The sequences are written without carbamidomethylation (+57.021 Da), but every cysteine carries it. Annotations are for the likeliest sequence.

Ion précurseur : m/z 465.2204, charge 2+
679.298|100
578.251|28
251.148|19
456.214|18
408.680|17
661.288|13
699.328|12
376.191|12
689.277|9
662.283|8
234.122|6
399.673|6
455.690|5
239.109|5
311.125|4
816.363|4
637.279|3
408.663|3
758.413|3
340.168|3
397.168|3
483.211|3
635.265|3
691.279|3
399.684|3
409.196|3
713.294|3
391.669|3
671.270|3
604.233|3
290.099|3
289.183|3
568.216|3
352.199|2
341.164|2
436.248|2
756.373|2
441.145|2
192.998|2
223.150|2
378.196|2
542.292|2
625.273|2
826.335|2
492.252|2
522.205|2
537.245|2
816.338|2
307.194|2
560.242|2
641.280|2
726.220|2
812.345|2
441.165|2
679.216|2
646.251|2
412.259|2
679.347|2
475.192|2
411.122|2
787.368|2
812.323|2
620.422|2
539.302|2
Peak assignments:
mz,ion
251.148,b2
290.099,internal SN(deam)S
352.199,b3
376.191,y4
399.673,y8-H2O^2
408.680,y8^2
456.214,precursor-H2O^2
560.242,y6-H2O
578.251,y6
641.280,b6
661.288,y7-H2O
679.298,y7
816.363,y8
Call: LHTSN(deam)SGGR
Est. probability: 95%
PTMs: deamidation on N5
Formula: C36H60N14O15
Calculated monoisotopic mass: 928.4363 Da
Precursor mass error: -10.8 ppm
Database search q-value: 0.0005

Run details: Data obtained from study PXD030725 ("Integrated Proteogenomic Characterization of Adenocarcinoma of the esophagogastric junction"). The specimen is from Homo sapiens. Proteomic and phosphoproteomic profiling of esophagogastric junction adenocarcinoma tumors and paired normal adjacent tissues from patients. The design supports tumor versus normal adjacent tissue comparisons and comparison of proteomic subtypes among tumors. Recorded for this sample: material: esophagogastric junction tissue. The sample was digested using trypsin. Acquisition was done on autoflex.